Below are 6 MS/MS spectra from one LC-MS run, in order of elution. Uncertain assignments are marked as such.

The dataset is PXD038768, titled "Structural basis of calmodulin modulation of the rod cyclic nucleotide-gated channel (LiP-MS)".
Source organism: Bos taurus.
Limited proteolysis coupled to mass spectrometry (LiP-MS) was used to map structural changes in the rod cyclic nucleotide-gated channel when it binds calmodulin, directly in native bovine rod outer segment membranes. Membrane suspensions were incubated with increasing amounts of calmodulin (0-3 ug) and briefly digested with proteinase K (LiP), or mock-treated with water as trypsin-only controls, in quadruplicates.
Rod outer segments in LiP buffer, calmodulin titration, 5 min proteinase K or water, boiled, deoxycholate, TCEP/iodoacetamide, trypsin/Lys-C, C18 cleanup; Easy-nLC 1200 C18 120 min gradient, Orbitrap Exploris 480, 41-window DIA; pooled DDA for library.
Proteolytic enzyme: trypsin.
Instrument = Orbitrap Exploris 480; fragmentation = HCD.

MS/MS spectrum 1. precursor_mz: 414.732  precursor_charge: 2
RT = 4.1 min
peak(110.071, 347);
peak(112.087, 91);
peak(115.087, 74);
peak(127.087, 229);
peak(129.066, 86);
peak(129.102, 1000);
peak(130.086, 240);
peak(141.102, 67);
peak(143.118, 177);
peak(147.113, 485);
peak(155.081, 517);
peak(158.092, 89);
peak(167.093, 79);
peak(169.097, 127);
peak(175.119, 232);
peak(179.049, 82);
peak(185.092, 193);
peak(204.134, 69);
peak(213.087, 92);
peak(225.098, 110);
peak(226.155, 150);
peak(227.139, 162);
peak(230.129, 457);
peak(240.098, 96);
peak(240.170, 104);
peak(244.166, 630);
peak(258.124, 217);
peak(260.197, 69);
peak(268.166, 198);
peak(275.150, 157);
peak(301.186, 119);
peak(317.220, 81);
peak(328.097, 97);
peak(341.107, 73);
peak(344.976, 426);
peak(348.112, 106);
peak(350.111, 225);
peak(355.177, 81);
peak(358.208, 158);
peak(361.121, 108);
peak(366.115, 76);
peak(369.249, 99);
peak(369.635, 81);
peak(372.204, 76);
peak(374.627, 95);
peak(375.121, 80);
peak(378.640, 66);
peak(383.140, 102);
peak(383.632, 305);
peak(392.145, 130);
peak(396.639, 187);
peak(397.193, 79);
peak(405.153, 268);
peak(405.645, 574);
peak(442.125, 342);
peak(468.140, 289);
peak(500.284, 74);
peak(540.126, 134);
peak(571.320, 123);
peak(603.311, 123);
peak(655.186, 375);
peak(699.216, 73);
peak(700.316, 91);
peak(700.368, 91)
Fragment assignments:
y1: 147.113
y2: 204.134
y3: 301.186
y4: 358.208
y6: 571.320
y7: 700.368
y1-18: 129.102
y1-17: 130.086
Interpretation: KENVGPGK
Assignment confidence: 90%
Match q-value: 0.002; Observed mass: 827.449 Da; Termini: one end was not made by the enzyme

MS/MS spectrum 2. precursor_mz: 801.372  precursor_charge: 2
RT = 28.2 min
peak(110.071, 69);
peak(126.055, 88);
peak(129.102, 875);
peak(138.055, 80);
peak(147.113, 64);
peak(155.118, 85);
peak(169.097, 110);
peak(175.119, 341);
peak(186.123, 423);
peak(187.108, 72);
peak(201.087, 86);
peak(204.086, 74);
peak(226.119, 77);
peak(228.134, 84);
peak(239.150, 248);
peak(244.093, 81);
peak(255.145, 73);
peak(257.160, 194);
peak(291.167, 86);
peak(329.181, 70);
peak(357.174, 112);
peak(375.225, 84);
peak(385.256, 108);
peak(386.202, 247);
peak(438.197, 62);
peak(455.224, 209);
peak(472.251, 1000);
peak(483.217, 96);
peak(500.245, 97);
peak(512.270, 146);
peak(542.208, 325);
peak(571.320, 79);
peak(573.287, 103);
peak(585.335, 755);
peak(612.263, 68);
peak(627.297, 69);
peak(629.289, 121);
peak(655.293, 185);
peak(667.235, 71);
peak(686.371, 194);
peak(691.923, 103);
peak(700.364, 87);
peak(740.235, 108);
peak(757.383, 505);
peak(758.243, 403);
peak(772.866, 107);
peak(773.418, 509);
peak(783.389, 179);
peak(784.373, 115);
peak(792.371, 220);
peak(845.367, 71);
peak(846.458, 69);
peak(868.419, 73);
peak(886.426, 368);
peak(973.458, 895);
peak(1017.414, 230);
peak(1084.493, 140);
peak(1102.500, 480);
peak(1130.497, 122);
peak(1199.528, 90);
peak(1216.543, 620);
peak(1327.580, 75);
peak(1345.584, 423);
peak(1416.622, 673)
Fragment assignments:
y1: 175.119
y4: 472.251
y5: 585.335
y6: 700.364
y7: 757.383
y8: 886.426
y9: 973.458
y10: 1102.500
y11: 1216.543
y12: 1345.584
y13: 1416.622
y14^2: 772.866
b2: 186.123
b3: 257.160
b4: 386.202
b5: 500.245
b6: 629.289
b8: 845.367
b10: 1017.414
b11: 1130.497
y4-17: 455.224
y8-18: 868.419
y10-18: 1084.493
y12-18: 1327.580
b2-17: 169.097
b3-18: 239.150
b5-17: 483.217
b6-17: 612.263
precursor-18^2: 792.371
internal-AE: 201.087
internal-EN: 244.093
internal-KAE: 329.181
Interpretation: GKAENESEGDIPAER
Assignment confidence: 99%
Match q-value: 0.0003; Observed mass: 1600.729 Da; Termini: one end was not made by the enzyme

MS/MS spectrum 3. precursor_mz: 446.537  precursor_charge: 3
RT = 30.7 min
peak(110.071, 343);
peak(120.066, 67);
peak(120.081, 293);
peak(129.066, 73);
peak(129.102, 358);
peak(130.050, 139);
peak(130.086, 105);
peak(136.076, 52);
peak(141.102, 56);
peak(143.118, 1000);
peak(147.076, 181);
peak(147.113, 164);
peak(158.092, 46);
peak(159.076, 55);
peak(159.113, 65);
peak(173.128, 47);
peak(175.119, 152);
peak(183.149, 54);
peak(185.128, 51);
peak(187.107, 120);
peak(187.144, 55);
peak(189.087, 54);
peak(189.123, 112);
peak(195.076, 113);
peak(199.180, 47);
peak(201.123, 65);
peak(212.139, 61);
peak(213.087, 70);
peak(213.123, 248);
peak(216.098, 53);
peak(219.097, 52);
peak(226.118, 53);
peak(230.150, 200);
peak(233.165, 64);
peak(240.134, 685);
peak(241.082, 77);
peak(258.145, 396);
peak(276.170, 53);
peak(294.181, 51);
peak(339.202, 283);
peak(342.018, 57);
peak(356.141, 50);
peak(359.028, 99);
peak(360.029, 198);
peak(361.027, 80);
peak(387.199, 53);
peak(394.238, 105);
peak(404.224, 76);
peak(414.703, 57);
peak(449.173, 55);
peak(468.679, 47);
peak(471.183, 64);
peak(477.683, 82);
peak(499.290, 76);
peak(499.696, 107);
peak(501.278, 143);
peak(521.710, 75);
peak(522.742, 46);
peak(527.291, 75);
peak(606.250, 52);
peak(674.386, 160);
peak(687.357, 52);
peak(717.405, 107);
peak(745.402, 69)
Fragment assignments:
y1: 120.066
y2-18: 189.087
b2-18: 241.082
imm. H: 110.071
Interpretation: EEQELHDIHST
Assignment confidence: 45%
Observed mass: 1336.589 Da

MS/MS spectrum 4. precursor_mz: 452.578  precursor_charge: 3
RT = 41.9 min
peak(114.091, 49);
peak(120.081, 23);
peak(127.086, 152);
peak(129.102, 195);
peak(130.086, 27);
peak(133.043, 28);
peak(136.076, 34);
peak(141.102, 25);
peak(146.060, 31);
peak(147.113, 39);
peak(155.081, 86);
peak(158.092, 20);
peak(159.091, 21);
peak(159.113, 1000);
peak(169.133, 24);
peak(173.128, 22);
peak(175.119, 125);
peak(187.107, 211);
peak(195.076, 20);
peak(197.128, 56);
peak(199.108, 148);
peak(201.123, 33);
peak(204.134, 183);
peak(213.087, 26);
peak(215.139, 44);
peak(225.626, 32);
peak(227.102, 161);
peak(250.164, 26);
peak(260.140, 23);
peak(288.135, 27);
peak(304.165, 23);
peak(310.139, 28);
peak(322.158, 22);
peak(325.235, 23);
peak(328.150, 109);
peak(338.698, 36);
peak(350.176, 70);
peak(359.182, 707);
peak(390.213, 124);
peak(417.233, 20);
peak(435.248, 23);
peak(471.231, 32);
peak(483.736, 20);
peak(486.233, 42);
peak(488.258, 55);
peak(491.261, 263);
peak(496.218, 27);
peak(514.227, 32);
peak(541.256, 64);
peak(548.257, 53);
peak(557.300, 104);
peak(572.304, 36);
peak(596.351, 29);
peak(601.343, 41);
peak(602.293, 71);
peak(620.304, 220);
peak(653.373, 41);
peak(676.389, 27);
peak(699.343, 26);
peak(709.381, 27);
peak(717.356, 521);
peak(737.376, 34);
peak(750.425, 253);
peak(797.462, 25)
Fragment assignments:
y1: 175.119
y4: 488.258
y5: 601.343
y7: 797.462
y9^2: 557.300
y1-17: 158.092
y4-17: 471.231
b4-18: 541.256
b6-18: 737.376
a2: 215.139
imm. C(cam): 133.043
Interpretation: ELC(cam)RPVLQQGR
Assignment confidence: 85%
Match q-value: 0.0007; Observed mass: 1354.712 Da; Termini: one end was not made by the enzyme

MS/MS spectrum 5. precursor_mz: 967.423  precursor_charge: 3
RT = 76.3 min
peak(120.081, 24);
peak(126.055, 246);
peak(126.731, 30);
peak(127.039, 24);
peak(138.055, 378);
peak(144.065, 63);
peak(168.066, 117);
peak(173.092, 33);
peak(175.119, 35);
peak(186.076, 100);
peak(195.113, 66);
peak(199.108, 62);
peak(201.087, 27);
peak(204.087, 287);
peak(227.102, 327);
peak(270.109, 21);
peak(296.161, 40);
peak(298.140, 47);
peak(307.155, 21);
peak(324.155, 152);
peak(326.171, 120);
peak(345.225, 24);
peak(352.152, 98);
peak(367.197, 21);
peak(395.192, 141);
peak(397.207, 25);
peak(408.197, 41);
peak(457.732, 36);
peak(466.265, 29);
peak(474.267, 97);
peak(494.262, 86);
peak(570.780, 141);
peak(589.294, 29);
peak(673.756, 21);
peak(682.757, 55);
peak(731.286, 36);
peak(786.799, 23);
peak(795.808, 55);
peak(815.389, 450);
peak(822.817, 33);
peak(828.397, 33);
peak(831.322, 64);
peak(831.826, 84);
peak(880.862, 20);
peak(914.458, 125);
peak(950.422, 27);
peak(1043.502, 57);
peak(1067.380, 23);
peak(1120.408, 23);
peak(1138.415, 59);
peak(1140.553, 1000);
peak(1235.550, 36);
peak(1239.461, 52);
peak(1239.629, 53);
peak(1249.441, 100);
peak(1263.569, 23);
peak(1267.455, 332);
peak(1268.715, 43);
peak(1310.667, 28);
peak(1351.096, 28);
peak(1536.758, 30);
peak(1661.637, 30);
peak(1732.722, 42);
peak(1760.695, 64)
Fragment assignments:
y1: 175.119
y3: 345.225
y4: 474.267
y5: 589.294
y7: 815.389
y7^2: 408.197
y8: 914.458
y8^2: 457.732
y9: 1043.502
y10: 1140.553
y10^2: 570.780
y11: 1239.629
y12: 1310.667
y14: 1536.758
y23^2: 1263.569
b2: 201.087
b11: 1138.415
b12: 1267.455
b16: 1661.637
b17: 1760.695
b3-18: 270.109
b11-18: 1120.408
b12-18: 1249.441
a2: 173.092
a12: 1239.461
a17: 1732.722
internal-PP: 195.113
internal-PE-28: 199.108
internal-PE: 227.102
internal-PEA: 298.140
internal-EPP: 324.155
internal-VPE: 326.171
internal-PPEA: 395.192
internal-PEAV: 397.207
internal-PPEAV: 494.262
Interpretation: EASSGPEEEAEEPPEAVPEVPEDEAVR, carrying a sodium ion in place of a proton (+21.982 Da) at an undetermined site
Assignment confidence: 90%
Observed mass: 2899.247 Da

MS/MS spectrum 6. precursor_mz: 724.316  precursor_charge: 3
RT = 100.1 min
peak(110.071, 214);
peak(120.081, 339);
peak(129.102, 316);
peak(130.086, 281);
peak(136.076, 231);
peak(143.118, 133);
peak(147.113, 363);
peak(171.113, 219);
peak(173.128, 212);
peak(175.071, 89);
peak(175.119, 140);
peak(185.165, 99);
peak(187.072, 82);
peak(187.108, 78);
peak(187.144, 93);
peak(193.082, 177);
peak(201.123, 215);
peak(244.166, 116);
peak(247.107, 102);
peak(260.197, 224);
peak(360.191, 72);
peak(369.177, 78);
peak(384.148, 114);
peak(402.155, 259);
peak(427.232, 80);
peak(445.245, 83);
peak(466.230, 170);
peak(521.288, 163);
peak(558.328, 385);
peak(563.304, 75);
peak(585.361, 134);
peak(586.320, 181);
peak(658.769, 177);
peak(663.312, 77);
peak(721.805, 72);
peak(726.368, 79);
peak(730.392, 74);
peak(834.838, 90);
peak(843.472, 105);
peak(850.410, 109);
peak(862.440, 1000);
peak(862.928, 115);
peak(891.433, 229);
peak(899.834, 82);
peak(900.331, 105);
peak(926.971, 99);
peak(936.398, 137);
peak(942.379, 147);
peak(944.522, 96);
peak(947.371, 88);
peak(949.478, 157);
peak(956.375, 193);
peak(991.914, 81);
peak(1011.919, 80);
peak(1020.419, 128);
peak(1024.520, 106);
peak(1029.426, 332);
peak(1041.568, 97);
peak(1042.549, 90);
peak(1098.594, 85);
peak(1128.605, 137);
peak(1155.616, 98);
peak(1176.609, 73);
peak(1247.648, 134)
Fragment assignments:
y1: 147.113
y2: 260.197
y5: 563.304
y6: 726.368
y16^2: 936.398
y18^2: 1029.426
b2: 171.113
y1-18: 129.102
y1-17: 130.086
y14-17^2: 834.838
y17-18^2: 991.914
y18-18^2: 1020.419
b4-18: 369.177
a2: 143.118
imm. F: 120.081
imm. Y: 136.076
Interpretation: LGESVQDLSSFDEYSSELK + a calcium ion in place of two protons (+37.947 Da) (site open)
Assignment confidence: 40%
Observed mass: 2169.926 Da